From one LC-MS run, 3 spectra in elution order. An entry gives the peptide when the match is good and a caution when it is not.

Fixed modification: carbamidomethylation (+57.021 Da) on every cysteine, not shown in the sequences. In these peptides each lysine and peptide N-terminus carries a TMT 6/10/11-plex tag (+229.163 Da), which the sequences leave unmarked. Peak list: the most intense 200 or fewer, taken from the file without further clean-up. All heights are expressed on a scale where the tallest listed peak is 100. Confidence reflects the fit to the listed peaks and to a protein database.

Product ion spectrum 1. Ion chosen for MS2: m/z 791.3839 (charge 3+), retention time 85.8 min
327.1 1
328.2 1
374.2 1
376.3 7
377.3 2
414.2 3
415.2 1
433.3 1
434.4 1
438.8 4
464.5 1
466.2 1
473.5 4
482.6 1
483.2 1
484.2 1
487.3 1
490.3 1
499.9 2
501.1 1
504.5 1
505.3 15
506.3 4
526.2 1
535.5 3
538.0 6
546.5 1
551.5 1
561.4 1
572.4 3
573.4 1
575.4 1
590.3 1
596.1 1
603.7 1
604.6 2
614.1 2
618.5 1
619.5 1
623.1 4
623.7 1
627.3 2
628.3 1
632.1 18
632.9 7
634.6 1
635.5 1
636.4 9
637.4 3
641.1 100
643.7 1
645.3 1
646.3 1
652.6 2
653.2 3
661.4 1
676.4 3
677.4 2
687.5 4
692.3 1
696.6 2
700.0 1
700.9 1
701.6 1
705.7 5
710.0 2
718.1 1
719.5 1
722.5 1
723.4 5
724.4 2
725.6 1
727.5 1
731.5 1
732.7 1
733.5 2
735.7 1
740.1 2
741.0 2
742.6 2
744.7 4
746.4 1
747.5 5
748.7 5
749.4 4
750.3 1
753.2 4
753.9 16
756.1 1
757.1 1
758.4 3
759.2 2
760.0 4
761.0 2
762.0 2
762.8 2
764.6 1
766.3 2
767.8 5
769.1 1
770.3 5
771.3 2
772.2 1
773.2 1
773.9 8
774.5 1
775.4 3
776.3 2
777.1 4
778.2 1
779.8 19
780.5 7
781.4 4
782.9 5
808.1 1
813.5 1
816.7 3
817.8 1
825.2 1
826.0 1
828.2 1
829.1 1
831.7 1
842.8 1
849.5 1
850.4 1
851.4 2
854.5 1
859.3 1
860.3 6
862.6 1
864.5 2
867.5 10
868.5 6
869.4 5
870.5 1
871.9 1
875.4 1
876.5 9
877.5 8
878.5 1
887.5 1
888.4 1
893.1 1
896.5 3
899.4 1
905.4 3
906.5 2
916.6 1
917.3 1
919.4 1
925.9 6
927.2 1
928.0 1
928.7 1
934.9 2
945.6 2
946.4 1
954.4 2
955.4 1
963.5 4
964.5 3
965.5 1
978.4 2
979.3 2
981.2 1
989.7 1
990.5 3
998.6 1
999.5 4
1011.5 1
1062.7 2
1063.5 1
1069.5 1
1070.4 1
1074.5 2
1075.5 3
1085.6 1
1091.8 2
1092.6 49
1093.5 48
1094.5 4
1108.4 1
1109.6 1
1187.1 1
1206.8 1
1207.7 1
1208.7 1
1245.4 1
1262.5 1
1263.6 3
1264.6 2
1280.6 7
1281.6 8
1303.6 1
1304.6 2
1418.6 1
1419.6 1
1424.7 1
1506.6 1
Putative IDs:
1. IAFDAESEPN[+0.9840]NSSGSMEK (60%)
2. IAFDAESEPNN[+0.9840]SSGSMEK (35%)
Same sequence; the site is what is uncertain.
From protein: Engulfment and cell motility protein 1 (ELMO1, Q92556) | Protein positions: 330-347
Peak identities under the best match:
mz,ion
376.3,y1
377.3,y1+i
414.2,b2
415.2,b2+i
505.3,y2
506.3,y2+i
632.1,y10-18^2
636.4,y3
637.4,y3+i
641.1,y10^2
676.4,b4
723.4,y4
724.4,y4+i
747.5,b5
867.5,y6
868.5,y6+i
876.5,b6
945.6,b7-18
946.4,b7-18+i
963.5,b7
1092.6,b8
1263.6,y10-17
1264.6,y10-17+i
1280.6,y10

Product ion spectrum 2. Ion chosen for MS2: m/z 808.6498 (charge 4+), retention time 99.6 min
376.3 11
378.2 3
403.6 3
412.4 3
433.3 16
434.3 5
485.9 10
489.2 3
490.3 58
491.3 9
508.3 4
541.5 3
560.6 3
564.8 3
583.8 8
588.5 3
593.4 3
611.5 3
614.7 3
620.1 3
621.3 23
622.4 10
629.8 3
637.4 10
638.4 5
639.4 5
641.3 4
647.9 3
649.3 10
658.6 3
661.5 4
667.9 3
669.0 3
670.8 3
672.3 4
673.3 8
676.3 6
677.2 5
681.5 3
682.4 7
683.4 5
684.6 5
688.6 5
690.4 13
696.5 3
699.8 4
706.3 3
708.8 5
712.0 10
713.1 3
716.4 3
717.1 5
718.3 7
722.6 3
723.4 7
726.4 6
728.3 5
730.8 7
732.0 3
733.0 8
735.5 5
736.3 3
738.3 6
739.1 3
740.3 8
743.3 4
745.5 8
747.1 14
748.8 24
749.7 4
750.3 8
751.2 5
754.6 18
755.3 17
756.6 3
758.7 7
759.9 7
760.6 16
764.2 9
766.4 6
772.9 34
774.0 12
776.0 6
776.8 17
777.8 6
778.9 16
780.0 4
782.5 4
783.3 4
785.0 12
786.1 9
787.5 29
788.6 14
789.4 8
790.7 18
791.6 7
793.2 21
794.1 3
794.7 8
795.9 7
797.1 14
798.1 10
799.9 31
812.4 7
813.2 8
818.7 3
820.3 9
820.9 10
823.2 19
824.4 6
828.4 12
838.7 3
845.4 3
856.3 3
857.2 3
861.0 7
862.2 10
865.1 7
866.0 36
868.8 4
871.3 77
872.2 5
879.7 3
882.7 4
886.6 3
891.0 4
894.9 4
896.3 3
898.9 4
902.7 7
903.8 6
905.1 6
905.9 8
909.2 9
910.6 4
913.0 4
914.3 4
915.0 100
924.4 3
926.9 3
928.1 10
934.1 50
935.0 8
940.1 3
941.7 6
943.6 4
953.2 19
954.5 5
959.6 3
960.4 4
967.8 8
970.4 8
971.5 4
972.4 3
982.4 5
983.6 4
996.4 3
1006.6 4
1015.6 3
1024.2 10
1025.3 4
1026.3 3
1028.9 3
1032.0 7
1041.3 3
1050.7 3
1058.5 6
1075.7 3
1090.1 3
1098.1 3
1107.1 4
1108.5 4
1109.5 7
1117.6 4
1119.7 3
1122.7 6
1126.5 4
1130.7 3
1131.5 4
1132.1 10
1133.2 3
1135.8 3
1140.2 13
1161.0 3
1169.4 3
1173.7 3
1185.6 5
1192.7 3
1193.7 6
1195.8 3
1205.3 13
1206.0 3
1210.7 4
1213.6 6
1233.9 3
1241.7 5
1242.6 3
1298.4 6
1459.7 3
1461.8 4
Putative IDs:
1. SN[+0.9840]QLFNGHGGHIMPPTQSQFGEM[+15.9949]GGK (35%)
2. SN[+0.9840]QLFNGHGGHIM[+15.9949]PPTQSQFGEMGGK (30%)
3. SNQLFN[+0.9840]GHGGHIMPPTQSQFGEM[+15.9949]GGK (20%)
4. SNQ[+0.9840]LFNGHGGHIMPPTQSQFGEM[+15.9949]GGK (10%)
Same sequence; the site is what is uncertain.
From protein: Eukaryotic translation initiation factor 4 gamma 2 (EIF4G2, P78344) | Protein positions: 403-428
Peak identities under the best match:
mz,ion
376.3,y1
433.3,y2
434.3,y2+i
485.9,y7^2
490.3,y3
491.3,y3+i
637.4,y4
638.4,y4+i
673.3,b4
690.4,b11^2
747.1,b12^2
820.3,b5
823.2,y6
866.0,b22^3
915.0,b23^3
970.4,y7
971.5,y7+i
1024.2,y17^2 or b17^2
1205.3,b20^2

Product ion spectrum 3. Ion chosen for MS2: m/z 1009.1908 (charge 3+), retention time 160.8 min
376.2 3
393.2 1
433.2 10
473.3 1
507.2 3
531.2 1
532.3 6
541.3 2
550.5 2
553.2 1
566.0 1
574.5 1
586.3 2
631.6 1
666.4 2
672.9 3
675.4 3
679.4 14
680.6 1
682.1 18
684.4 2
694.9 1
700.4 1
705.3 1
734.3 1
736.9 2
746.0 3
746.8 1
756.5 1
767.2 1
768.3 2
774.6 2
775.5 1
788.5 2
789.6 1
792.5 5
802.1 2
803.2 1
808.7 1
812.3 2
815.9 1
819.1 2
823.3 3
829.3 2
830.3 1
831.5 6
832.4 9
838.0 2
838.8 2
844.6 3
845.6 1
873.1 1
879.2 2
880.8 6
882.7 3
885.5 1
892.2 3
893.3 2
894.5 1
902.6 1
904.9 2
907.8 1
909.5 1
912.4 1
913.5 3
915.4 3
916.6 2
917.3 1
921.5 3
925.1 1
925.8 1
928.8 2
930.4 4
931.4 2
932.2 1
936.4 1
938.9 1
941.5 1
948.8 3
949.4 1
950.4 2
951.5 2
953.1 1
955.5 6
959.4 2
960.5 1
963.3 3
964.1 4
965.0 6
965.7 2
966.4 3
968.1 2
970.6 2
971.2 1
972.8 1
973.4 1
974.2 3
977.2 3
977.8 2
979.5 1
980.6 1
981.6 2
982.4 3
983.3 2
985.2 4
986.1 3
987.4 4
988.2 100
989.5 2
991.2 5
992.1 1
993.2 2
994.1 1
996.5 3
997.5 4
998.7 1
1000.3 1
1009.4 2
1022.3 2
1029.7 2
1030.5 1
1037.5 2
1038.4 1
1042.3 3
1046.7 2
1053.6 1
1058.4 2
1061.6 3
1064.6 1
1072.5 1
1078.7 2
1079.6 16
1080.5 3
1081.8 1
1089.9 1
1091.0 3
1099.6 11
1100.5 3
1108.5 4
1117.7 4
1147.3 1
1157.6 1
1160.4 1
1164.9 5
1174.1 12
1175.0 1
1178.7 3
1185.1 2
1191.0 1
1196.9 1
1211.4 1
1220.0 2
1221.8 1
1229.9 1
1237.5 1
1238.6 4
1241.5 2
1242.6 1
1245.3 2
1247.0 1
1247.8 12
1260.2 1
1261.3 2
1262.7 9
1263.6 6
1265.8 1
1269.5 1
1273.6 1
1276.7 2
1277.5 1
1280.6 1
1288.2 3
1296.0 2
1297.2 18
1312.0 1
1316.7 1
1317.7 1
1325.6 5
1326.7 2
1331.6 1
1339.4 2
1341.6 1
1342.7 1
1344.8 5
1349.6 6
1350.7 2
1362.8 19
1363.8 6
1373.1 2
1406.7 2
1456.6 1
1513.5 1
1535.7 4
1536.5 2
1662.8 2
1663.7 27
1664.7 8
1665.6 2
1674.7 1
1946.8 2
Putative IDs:
1. YGGPPPDSVYSGQ[+0.9840]QPSVGTEIFVGK (95%)
Precursor mass error: +0.6 ppm | Intensity explained: 43% | From protein: Heterogeneous nuclear ribonucleoprotein Q (SYNCRIP, O60506) | Protein positions: 144-168 | Stretches of unproven order: Y1-G3, P4-D7, S8-V9, G12-Q13, P15-S16, G18-T19
Peak identities:
mz,ion
376.2,y1
433.2,y2
507.2,b3
532.3,y3
679.4,y4
680.6,y4+i
682.1,y11^2
746.0,y12^2
768.3,b13^2
792.5,y5
823.3,b14-18^2
832.4,b14^2
913.5,b7
915.4,b16-18^2
921.5,y6
964.1,y16^2
965.0,b17-18^2
1061.6,y8-18
1079.6,y8
1080.5,y8+i
1099.6,b9
1100.5,b9+i
1108.5,b20-18^2
1117.7,b20^2
1174.1,b21^2
1178.7,y9
1238.6,b22-18^2
1247.8,b22^2 or y10-18
1262.7,b10
1263.6,b10+i
1297.2,b23^2
1325.6,b24^2
1344.8,y11-18
1349.6,b11
1350.7,b11+i
1362.8,y11
1363.8,y11+i
1535.7,b13
1536.5,b13+i
1663.7,b14
1664.7,b14+i
1946.8,b17

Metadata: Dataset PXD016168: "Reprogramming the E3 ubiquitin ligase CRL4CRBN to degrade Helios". Organism(s): Homo sapiens. Recorded for this sample: run type: fraction series; strain: Jurkat; material: cells; health: T-cell acute lymphoblastic leukemia cell line; time: 4 hours; tmt channels: vehicle (DMSO) x3, ALV1 1 µM, ALV2 1 µM; fraction: 3. Proteins were digested with trypsin. Setup: Orbitrap Fusion Lumos, CID. The fragment scans are low resolution (about ±0.5 m/z).